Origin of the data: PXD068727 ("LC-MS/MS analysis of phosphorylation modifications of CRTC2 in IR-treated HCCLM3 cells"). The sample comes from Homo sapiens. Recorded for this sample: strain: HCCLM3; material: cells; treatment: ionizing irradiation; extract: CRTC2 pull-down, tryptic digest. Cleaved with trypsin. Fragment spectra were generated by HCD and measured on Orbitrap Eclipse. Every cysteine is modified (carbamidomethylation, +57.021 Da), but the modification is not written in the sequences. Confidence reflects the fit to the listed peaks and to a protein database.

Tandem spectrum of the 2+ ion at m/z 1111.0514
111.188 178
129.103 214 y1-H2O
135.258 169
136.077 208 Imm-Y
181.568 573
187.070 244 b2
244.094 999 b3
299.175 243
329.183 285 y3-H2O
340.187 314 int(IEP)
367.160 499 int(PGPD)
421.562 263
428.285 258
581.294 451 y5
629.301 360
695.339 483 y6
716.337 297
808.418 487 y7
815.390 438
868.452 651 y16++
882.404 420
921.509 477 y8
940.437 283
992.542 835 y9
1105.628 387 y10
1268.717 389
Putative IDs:
1. DAGIEPGPDTYLALLNAYAEK (high)
PTMs: none
Chemical formula: C100H153N23O34
Theoretical neutral mass: 2220.0950 Da
Cleavages seen: 9 of 20
Source protein: Leucine-rich PPR motif-containing protein, mitochondrial (LRPPRC, P42704)
Species: Homo sapiens
Residues the ladder does not order: D1-A2, I4-E5, P6-Y11, A17-K21